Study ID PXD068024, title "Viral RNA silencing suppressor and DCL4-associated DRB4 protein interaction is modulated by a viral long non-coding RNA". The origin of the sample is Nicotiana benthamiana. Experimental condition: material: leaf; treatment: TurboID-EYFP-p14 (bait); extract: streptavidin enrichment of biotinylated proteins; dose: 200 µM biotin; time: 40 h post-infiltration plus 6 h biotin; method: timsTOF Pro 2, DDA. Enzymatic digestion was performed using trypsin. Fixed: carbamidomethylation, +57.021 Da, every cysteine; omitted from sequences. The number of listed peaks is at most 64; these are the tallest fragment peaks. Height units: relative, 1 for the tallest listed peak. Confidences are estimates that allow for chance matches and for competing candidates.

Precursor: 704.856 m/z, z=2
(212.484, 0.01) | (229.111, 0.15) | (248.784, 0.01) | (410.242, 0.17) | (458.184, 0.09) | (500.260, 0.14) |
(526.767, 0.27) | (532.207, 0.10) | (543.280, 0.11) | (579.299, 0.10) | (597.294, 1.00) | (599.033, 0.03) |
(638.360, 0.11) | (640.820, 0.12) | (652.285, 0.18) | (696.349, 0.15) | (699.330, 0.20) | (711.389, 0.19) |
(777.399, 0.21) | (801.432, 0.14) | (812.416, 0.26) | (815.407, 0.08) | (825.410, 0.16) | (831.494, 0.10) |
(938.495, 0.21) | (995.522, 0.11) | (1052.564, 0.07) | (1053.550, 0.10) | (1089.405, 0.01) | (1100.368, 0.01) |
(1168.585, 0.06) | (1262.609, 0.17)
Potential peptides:
#1 GALDGGIDIPHSEK, probability 50%
#2 GALDGGLDIPHSEK, probability 50%
I/L variants: identical fragment masses.
Ion assignments for the first candidate:
597.294 y5
526.767 y10++
812.416 b9
938.495 y8
699.330 b8
1262.609 b13
825.410 y7
696.349 precursor-NH3++
640.820 y12++
995.522 y9
579.299 y5-H2O